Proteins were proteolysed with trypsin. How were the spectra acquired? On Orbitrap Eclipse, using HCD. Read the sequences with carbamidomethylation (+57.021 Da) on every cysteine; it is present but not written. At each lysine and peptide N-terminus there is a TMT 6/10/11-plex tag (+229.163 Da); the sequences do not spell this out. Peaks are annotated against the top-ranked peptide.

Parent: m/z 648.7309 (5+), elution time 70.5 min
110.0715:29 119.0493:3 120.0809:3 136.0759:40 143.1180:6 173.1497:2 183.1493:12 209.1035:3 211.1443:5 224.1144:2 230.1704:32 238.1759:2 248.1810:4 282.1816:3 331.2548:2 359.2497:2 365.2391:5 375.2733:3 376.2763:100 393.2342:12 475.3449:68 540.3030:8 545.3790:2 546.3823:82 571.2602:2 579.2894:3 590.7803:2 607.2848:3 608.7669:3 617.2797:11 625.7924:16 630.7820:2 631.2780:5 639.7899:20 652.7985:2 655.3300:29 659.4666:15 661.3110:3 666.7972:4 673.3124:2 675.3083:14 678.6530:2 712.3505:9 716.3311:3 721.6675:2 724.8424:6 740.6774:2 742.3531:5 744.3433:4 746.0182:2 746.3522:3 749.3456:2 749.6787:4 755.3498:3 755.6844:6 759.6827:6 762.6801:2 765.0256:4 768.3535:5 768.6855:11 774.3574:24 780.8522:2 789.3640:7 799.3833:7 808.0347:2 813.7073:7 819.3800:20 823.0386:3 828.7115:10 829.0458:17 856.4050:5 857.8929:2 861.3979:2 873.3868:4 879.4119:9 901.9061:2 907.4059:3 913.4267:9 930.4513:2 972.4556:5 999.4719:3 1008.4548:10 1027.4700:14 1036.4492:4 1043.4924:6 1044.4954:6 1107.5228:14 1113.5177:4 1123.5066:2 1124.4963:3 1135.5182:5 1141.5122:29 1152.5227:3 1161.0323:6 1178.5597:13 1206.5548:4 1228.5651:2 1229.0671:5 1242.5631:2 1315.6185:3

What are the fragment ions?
[(110.07, "imm H"), (120.08, "imm F"), (136.08, "imm Y"), (183.15, "internal PL-CO"), (209.10, "internal HA"), (211.14, "internal PL"), (230.17, "tag ion"), (238.18, "y2²⁺"), (282.18, "internal PLA"), (359.25, "y1-NH3"), (365.24, "a1"), (376.28, "y1"), (393.23, "b1"), (475.34, "y2"), (540.30, "b2"), (546.38, "y3"), (630.78, "b10-H2O²⁺"), (631.28, "b10-NH3²⁺"), (639.79, "b10²⁺"), (655.33, "b3"), (659.47, "y4"), (666.80, "b11-NH3²⁺"), (675.31, "b11²⁺"), (678.65, "b16³⁺"), (712.35, "b4"), (716.33, "b12-NH3²⁺"), (721.67, "b17³⁺"), (724.84, "b12²⁺"), (755.35, "b18³⁺"), (755.68, "b18³⁺ iso1"), (774.36, "b19³⁺"), (780.85, "b13-NH3²⁺"), (789.36, "b13²⁺"), (799.38, "b5"), (828.71, "b20³⁺"), (829.05, "b20³⁺ iso1"), (856.41, "b6"), (857.89, "b14²⁺"), (913.43, "b7"), (999.47, "a8"), (1027.47, "b8"), (1113.52, "a9"), (1123.51, "b9-H2O"), (1124.50, "b9-NH3"), (1141.51, "b9"), (1152.52, "b19-NH3²⁺"), (1161.03, "b19²⁺"), (1242.56, "b20²⁺")]

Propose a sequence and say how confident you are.
1. YFDGSGGNNHAVEHYRETGYPLAVK, probability 0.99